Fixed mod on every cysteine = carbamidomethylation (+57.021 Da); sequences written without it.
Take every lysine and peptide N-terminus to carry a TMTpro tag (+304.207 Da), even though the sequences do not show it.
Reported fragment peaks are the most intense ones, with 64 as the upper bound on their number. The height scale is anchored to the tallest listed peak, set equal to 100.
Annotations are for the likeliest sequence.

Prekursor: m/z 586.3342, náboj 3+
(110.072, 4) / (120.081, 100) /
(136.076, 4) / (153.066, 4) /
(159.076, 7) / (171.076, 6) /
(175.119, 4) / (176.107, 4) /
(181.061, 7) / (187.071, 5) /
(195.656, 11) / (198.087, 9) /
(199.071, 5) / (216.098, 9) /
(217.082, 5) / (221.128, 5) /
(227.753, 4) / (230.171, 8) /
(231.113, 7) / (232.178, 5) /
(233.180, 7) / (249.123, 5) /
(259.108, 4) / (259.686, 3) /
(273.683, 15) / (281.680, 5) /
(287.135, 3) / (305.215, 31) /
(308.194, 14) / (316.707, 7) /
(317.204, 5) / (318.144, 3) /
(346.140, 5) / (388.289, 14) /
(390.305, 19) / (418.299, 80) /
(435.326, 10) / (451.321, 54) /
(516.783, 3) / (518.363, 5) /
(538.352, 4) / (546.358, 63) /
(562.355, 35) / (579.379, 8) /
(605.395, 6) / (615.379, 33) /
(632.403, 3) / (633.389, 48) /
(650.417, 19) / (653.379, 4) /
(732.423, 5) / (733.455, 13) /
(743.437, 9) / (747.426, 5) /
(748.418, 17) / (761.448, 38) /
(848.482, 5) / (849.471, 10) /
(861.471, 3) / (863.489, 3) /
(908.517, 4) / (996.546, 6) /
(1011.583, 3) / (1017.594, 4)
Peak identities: no ion series assigned
Match: no confident match

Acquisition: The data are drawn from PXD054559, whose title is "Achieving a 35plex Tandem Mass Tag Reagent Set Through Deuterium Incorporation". In terms of species, the sample is from Homo sapiens. Experimental condition: material: cells. Proteolysis: trypsin. Note that fragmentation was by HCD.